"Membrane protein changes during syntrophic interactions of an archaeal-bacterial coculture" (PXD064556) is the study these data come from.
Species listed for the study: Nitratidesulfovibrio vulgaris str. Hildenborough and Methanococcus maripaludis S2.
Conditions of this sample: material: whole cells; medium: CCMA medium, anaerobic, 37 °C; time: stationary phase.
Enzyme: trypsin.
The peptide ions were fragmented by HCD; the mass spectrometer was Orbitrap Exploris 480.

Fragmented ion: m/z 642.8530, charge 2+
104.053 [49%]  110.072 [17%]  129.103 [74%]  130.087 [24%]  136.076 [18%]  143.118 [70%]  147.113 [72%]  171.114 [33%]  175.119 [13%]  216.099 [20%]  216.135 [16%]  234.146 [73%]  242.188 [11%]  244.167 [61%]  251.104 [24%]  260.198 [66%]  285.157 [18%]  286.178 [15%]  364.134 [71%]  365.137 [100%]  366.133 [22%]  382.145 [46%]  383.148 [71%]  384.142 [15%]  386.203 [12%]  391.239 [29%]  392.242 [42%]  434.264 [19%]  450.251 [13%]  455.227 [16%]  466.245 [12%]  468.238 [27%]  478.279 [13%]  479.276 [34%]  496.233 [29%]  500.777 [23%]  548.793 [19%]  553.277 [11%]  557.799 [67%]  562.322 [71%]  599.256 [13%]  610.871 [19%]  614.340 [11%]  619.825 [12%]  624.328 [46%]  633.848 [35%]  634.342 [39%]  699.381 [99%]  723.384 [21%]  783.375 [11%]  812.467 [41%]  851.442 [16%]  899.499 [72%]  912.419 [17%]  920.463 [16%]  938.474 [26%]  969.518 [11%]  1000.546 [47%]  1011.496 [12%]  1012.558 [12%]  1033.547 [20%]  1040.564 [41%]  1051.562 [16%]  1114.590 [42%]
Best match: GLNTSLHGASISK
Confidence in the match: secure
Elemental formula: C54H93N17O19
Intensity explained: 54%
Bond coverage: 11 of 12
Source protein: Tryptophan synthase beta chain (trpB, Q6LYI8)
Organism: Methanococcus maripaludis
Explained peaks: imm(H) at 110.07, y1-H2O at 129.10, y1-NH3 at 130.09, a2 at 143.12, y1 at 147.11, b2 at 171.11, NT internal at 216.10, y2-H2O at 216.14, y2 at 234.15, b3 at 285.16, b4 at 386.20, y4 at 434.26, y9++ at 450.25, b5-H2O at 455.23, y10++ at 500.78, y11-H2O++ at 548.79, y11++ at 557.80, y6 at 562.32, y12++ at 614.34, precursor-H2O++ at 633.85, precursor-NH3++ at 634.34, y7 at 699.38, b7 at 723.38, y8 at 812.47, b9 at 851.44, y9 at 899.50, b10-H2O at 920.46, b10 at 938.47, y10 at 1000.55, b11-H2O at 1033.55, b11 at 1051.56, y11 at 1114.59